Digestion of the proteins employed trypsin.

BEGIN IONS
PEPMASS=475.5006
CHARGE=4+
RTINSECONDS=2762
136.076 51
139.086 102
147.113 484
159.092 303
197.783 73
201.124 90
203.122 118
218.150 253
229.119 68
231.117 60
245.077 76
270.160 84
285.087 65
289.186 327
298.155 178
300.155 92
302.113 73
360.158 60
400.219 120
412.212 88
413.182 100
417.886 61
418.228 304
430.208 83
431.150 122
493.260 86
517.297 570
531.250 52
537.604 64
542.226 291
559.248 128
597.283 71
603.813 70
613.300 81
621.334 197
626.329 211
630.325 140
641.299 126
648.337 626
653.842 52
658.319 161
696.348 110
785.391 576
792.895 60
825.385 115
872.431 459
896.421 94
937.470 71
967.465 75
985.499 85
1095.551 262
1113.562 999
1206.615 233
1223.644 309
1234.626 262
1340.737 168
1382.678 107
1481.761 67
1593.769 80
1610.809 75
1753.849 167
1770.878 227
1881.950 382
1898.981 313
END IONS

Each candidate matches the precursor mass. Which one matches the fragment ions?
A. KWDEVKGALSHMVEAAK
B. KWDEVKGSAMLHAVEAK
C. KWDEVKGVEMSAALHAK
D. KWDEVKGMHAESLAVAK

Best fit: A
b and y ion matches: 24 for A, 12 for B, 10 for C and 10 for D.

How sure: 99%
Annotation: y1 (147.113), y2 (218.150), y3 (289.186), y4 (418.228), y5 (517.297), y6 (648.337), y7 (785.391), y8 (872.431), y9 (985.499), y9²⁺ (493.260), y11 (1113.562), y12²⁺ (621.334), y13 (1340.737), y15²⁺ (792.895), y16 (1770.878), b3 (430.208), b4 (559.248), b5 (658.319), b11²⁺ (626.329), b11³⁺ (417.886), b12 (1382.678), b13 (1481.761), b14 (1610.809), b14³⁺ (537.604), y2-NH3 (201.124), y4-H2O (400.219), y6-H2O (630.325), y11-H2O (1095.551), y12-H2O (1223.644), y16-NH3 (1753.849), b2-NH3 (298.155), b3-NH3 (413.182), b4-NH3 (542.226), b5-NH3 (641.299), b11-NH3 (1234.626), b14-NH3 (1593.769), precursor (1898.981), int(MV-CO) (203.122), int(EV) (229.119), int(MV) (231.117), int(DE) (245.077), int(VEA) (300.155), int(WD) (302.113), int(MVE) (360.158), immonium W (159.092)